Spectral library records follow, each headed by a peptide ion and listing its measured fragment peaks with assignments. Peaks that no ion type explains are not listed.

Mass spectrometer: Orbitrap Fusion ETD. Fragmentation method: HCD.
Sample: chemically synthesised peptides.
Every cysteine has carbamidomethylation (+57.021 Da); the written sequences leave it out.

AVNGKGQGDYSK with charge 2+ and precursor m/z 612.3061
129.102 49 y1-H2O
130.086 12 y1-NH3
136.075 10 imm(Y)
143.118 66 a2
147.113 34 y1
171.113 40 b2
216.134 8 y2-H2O
234.144 37 y2
285.156 9 b3
397.209 32 y3
518.742 9 y10-NH3++
527.252 100 y10++
569.259 24 y5
576.787 28 y11++
603.300 36 p-H2O++
603.799 60 p-NH3++
754.334 95 y7
882.442 10 y8
939.455 49 y9
1035.490 9 y10-H2O
1036.480 10 y10-NH3
1053.503 65 y10
Probability: 0.99

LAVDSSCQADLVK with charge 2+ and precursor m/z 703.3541
129.102 26 y1-H2O
130.086 8 y1-NH3
143.118 4 int(AV-CO)
147.113 27 y1
157.133 44 a2
171.113 5 int(AV)
185.128 97 b2
187.108 8 int(VD-CO)
215.103 12 int(VD)
246.181 10 y2
284.196 13 b3
286.140 10 int(AVD)
359.266 8 y3
399.226 11 b4
474.293 10 y4
504.253 3 y9++
545.335 14 y5
602.291 9 y11-H2O++
602.783 4 y11-NH3++
611.299 7 y11++
673.390 15 y6
694.342 16 p-H2O++
833.418 29 y7
920.454 37 y8
1007.482 57 y9
1104.502 11 y10-H2O
1122.510 100 y10
1203.576 4 y11-H2O
1221.580 35 y11
1292.627 9 y12
Probability: 0.99